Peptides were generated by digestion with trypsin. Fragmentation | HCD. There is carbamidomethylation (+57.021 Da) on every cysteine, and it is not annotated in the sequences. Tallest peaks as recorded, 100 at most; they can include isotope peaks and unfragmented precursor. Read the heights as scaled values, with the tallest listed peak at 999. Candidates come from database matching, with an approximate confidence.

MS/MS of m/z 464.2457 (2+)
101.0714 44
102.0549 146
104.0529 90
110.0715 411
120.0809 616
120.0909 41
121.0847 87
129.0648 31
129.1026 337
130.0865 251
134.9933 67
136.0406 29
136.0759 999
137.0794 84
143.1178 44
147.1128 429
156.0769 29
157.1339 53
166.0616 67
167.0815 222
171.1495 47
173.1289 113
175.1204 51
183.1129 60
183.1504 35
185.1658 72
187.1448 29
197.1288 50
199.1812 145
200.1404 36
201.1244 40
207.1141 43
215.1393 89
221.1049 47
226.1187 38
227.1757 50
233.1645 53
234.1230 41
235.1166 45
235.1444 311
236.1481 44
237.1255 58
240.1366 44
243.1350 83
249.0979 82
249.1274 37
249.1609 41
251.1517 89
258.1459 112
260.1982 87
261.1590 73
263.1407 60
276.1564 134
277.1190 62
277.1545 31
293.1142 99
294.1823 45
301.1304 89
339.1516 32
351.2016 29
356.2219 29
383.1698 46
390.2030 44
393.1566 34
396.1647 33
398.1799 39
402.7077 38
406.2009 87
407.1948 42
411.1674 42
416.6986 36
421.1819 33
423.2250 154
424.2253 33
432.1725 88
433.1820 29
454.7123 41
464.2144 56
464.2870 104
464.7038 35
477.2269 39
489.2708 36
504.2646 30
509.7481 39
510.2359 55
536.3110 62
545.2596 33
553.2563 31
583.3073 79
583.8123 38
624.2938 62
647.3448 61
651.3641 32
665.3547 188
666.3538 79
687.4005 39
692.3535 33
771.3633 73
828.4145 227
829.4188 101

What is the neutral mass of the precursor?
926.477 Da, obtained as 2 × (m/z − 1.00728).

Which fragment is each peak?
147.1128 (y1 +K); 276.1564 (y2 +E); 423.2250 (y3 +F); 536.3110 (y4 +L); 665.3547 (y5 +E); 828.4145 (y6 +Y); 263.1407 (b2 +VY); 129.1026 (y1-H2O); 130.0865 (y1-NH3); 258.1459 (y2-H2O); 406.2009 (y3-NH3); 647.3448 (y5-H2O); 235.1444 (a2); 215.1393 (internal EL-CO); 233.1645 (internal LF-CO); 243.1350 (internal EL); 261.1590 (internal LF); 277.1190 (internal FE); 293.1142 (internal YE); 390.2030 (internal ELF); 102.0549 (imm. E); 120.0809 (imm. F); 136.0759 (imm. Y); 121.0847 (imm. F iso1); 137.0794 (imm. Y iso1); 236.1481 (a2 iso1); 424.2253 (y3 iso1); 666.3538 (y5 iso1); 829.4188 (y6 iso1)

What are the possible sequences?
* VYELFEK - confident, 99%

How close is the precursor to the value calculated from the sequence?
The expected m/z is 464.2447, making the error +2.1 ppm.